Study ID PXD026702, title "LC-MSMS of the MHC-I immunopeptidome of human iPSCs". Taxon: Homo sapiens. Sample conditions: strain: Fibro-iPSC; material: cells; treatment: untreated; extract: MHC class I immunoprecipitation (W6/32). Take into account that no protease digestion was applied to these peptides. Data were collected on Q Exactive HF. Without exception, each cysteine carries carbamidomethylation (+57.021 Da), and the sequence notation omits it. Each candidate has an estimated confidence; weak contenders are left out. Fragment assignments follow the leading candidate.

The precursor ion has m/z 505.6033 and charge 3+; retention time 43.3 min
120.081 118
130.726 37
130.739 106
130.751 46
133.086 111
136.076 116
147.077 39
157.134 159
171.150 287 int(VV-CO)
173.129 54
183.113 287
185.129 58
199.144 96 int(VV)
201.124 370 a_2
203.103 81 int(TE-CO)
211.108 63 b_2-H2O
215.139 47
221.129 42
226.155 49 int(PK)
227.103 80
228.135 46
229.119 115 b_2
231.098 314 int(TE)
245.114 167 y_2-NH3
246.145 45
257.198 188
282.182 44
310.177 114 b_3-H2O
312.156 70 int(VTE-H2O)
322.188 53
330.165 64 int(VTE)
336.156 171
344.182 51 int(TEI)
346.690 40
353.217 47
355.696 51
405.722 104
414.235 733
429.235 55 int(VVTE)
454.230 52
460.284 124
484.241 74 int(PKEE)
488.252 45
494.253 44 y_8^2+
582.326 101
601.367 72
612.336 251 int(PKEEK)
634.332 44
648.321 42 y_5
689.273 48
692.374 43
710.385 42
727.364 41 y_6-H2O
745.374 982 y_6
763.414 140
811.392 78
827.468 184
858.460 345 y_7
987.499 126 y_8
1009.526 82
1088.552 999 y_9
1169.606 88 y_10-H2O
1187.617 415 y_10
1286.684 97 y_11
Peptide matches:
#1 EVVVTEIPKEEKD (secure)
Modifications: none
Calculated mass: 1513.7876 Da
Precursor mass error: +0.3 ppm
Bonds covered: 7 of 12
Organism: Homo sapiens
Order not shown by the fragments: E1-V2, K9-D13